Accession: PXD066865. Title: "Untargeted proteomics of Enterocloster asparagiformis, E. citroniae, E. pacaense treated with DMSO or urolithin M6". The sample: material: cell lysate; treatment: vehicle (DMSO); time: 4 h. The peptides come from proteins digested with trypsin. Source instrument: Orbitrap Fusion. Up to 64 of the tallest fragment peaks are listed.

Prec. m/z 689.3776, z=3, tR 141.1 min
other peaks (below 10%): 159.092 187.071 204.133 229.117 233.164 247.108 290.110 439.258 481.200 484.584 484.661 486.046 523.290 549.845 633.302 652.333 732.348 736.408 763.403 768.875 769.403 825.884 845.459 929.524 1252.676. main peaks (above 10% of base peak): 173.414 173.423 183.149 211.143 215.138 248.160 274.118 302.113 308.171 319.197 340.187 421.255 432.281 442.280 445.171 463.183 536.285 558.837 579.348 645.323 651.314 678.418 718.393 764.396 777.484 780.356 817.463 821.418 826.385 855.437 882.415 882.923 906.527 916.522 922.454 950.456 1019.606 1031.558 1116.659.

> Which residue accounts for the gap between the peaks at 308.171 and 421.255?
A difference of 113.084 is observed; it matches leucine or isoleucine (L/I), residue mass 113.084.

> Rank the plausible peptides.
  AVHIDDLGEPLEVVFLATK (very high, 99%)

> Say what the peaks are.
183.149 is int PL-CO, 187.071 is int GE, 211.143 is int PL, 229.117 is int ID, 248.160 is y2, 308.171 is b3, 319.197 is y3, 340.187 is int EPL, 421.255 is b4, 432.281 is y4, 439.258 is int PLEV, 481.200 is int HIDD, 536.285 is b5, 558.837 is y10^2, 579.348 is y5, 633.302 is b6-H2O, 645.323 is b12^2, 651.314 is b6, 678.418 is y6, 764.396 is b7, 777.484 is y7, 821.418 is b8, 906.527 is y8, 950.456 is b9, 1019.606 is y9, 1116.659 is y10

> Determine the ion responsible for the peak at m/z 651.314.
At m/z 651.314 the ion is b6, which denotes the first 6 residues (AVHIDD), charge 1+.